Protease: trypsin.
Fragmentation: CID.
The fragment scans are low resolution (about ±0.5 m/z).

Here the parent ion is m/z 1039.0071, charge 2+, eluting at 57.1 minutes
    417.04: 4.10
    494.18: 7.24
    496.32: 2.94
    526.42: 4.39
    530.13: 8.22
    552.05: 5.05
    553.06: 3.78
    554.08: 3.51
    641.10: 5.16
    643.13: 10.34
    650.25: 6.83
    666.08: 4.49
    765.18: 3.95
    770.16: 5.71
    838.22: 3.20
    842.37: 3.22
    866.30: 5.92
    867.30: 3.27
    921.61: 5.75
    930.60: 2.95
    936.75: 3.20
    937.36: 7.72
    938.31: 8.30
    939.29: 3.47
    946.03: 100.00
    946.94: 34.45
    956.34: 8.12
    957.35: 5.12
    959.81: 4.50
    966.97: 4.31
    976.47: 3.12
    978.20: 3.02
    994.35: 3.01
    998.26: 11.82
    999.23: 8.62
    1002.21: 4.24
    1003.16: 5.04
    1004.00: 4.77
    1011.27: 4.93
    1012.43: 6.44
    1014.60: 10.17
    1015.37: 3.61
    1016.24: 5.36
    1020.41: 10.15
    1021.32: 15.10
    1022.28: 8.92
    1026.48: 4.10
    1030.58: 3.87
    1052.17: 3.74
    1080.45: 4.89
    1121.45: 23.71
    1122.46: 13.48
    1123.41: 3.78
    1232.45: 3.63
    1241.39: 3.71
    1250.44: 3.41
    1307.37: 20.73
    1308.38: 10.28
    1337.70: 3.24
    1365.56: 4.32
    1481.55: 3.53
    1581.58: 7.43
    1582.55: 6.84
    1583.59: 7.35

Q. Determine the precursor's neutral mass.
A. Mass (neutral) 2076.000 Da, computed as (m/z − 1.00728) × 2.

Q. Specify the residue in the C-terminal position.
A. R = arginine.

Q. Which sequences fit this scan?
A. SVPLVTDDEPSATDGVATFR [99%]

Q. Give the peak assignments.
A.
mz,ion
946.03,y_18++
1121.45,y_11
938.31,b_9-H2O
956.34,b_9
937.36,y_9
1581.58,y_15
1583.59,b_16
494.18,y_4
1582.55,y_15 isotope
650.25,y_6
866.30,y_8
957.35,b_9 isotope
1365.56,y_13
765.18,y_7
1232.45,y_12-H2O
1250.44,y_12
867.30,y_8 isotope
496.32,b_5

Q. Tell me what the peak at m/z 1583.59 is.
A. The signal at m/z 1583.59 corresponds to b_16, namely the first 16 residues (SVPLVTDDEPSATDGV), charge 1+.

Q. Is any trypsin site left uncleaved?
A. It has none.